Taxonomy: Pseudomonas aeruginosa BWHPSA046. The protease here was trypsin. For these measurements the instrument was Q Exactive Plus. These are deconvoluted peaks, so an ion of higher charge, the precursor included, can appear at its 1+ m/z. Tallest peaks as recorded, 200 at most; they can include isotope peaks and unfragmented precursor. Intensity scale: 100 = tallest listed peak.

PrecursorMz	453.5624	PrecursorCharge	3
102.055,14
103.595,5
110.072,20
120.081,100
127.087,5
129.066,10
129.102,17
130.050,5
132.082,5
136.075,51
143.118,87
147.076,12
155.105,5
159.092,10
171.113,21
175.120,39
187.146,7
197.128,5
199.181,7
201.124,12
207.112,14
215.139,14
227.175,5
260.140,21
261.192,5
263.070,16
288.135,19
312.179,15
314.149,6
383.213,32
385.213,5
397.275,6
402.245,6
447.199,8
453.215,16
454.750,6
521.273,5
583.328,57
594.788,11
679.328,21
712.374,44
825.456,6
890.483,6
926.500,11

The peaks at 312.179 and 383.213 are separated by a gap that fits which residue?
They sit 71.034 apart, and that matches alanine (A) (residue mass 71.037).

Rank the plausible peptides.
GLM[+15.9949]DTLESLAHR (confidence 99%)

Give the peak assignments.
mz,ion
143.118,a2
583.328,y5
712.374,y6
175.120,y1
383.213,y3
171.113,b2
110.072,imm H
263.070,int. M[+15.9949]D
312.179,y2
215.139,int. TL
102.055,imm E
201.124,int. SL
594.788,y10(2+)
926.500,y8
187.146,int. TL-28
825.456,y7
521.273,y9(2+)
197.128,int. TL-18

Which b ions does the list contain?
b2.

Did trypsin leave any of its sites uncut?
No missed sites.

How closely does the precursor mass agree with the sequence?
Error in ppm: -0.5 (calculated m/z 453.5626).